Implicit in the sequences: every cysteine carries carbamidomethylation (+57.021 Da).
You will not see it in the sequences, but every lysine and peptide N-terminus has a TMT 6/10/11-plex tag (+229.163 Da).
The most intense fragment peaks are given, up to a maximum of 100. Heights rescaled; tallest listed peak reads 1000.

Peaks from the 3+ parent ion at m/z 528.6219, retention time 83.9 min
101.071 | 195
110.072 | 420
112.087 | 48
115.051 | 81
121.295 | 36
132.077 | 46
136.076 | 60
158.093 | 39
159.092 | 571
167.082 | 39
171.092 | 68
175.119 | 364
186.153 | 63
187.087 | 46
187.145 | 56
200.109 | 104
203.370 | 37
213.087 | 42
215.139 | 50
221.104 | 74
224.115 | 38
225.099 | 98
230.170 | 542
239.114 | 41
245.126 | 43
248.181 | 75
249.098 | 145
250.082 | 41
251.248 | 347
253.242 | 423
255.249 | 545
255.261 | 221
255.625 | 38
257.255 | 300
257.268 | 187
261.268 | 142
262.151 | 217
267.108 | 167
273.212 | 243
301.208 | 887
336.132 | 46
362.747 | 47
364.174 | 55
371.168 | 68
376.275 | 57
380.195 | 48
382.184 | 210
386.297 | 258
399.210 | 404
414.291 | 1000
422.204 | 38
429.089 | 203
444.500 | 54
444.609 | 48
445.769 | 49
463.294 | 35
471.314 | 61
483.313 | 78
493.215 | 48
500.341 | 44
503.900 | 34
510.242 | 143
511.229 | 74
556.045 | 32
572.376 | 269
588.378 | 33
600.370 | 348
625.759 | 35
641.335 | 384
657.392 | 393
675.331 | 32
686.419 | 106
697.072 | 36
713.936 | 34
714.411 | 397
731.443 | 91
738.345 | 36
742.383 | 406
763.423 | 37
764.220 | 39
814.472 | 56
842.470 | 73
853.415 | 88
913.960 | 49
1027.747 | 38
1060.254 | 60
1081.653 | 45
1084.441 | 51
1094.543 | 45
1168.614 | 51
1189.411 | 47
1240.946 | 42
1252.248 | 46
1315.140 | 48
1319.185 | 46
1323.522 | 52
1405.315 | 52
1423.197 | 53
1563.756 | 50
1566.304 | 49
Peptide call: ALWGGQTLEHSR, firm, 99%
Modifications: only the fixed ones
Theoretical neutral mass: 1582.8419 Da
Precursor mass error: +1.3 ppm
Share of listed intensity explained: 65%
Backbone bonds with an ion: 10 of 11
Measured neutral mass: 1582.844 Da
Order not fixed by the main ion series: L8-E9
Peaks accounted for:
mz,ion
101.071,imm. Q
110.072,imm. H
112.087,imm. R-NH3
115.051,GG internal
158.093,y1-NH3
159.092,imm. W
175.119,y1
187.145,TL-CO internal
200.109,y3^2
215.139,TL internal
225.099,HS internal
230.170,tag ion
239.114,EH-CO internal
245.126,y2-NH3
249.098,EH-H2O internal
255.625,y4-H2O^2
262.151,y2
267.108,EH internal
273.212,a1
301.208,b1
380.195,LEH internal
382.184,y3-NH3
386.297,a2
399.210,y3
414.291,b2
510.242,y4-H2O
511.229,y4-NH3
572.376,a3
600.370,b3
641.335,y5
657.392,b4
686.419,a5
714.411,b5
742.383,y6
814.472,a6
842.470,b6
853.415,y7-NH3
1168.614,b9-NH3

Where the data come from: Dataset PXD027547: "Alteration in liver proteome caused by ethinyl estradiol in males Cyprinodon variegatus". The sample analysed here came from Cyprinodon variegatus. Digestion of the proteins employed trypsin. Acquired on LTQ Orbitrap Elite.